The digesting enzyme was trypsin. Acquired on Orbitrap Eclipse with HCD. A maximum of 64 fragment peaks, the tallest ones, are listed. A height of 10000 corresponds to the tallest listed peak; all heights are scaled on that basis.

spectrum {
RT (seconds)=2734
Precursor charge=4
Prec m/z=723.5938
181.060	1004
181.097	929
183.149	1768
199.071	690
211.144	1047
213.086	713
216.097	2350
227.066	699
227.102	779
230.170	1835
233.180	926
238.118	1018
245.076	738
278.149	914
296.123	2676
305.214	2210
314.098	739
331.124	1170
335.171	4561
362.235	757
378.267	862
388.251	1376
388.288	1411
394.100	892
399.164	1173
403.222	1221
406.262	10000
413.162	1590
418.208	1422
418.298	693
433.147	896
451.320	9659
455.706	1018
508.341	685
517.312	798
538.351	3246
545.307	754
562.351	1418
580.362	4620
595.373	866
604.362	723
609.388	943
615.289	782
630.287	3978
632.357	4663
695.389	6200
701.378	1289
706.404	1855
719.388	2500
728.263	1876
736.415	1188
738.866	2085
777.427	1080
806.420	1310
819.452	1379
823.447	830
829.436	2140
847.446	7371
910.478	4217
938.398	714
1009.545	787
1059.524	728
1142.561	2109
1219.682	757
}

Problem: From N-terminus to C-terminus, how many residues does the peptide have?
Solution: Number of residues: 20.

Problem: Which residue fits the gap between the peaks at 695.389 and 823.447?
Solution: A residue mass of 128.059, that of glutamine (Q), matches the observed gap of 128.058.

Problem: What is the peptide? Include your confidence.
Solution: [TMTpro]-TPESQPDT[Phospho]PPGT[Phospho]PLVSQDEK[TMTpro] (99%)

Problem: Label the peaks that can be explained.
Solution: 183.15 (int(PL-CO)), 211.14 (int(PL)), 213.09 (int(PD)), 216.10 (int(SQ)), 227.07 (int(DE-H2O)), 227.10 (int(PE)), 245.08 (int(DE)), 305.21 (cleaved tag), 331.12 (int(SQD)), 378.27 (a1), 394.10 (int(PDT[Phospho])), 403.22 (y4-H2O++), 406.26 (b1), 433.15 (int(T[Phospho]PPG)), 451.32 (y1), 562.35 (y2-H2O), 580.36 (y2), 604.36 (a3), 632.36 (b3), 695.39 (y3), 701.38 (b4-H2O), 719.39 (b4), 777.43 (y12-H3PO4++), 806.42 (y4-NH3), 819.45 (a5), 823.45 (y4), 829.44 (b5-H2O), 847.45 (b5), 910.48 (y5), 1009.55 (y6), 1059.52 (b7), 1142.56 (b8-H3PO4), 1219.68 (y8)

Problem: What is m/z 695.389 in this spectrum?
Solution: m/z 695.389 corresponds to y3, i.e. the last 3 residues (DEK), charge 1+.